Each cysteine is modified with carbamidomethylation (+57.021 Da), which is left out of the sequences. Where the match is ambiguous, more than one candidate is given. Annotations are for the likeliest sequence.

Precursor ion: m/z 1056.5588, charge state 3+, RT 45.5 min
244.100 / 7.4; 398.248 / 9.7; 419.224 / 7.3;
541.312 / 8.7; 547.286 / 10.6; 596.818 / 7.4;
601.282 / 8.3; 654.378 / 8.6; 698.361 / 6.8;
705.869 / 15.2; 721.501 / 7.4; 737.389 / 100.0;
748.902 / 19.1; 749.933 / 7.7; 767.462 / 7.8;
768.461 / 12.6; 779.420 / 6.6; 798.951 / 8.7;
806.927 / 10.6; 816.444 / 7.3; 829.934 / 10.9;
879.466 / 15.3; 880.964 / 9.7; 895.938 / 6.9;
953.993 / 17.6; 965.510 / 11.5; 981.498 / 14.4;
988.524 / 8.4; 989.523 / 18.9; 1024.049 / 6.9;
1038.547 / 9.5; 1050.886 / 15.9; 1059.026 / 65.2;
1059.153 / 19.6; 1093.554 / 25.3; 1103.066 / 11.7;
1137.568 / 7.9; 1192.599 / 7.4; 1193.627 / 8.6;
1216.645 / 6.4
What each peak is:
y6 737.389
y9 +ENI 1093.554
y9 2+ 547.286
y10 2+ +V 596.818
y12 2+ +FA 705.869
b6 654.378
b7 +I 767.462
b14 2+ 829.934
b15 2+ +V 879.466
b17 2+ +FA 988.524
y20-NH3 2+ 1192.599
parent-NH3 3+ 1050.886
Best candidate: LIAENLIQELDKDYVFAVENIPENHLK (strong, 90%)
Modifications: none
Molecular formula: C144H227N35O45
Monoisotopic mass: 3166.6550 Da
Error: -0.1 ppm
Share of listed intensity explained: 40%
Order taken from the database: L1-L6, Q8-Y14, F16-A17, E19-I21, P22-K27

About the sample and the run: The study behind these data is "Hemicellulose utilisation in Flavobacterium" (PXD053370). In terms of species, the sample is from Flavobacterium sp. F52. Recorded for this sample: strain: DSM2064 (UW101); material: whole cells; medium: minimal A medium with xyloglucan. Peptides were generated by digestion with trypsin. Mass spectrometer: Orbitrap Fusion.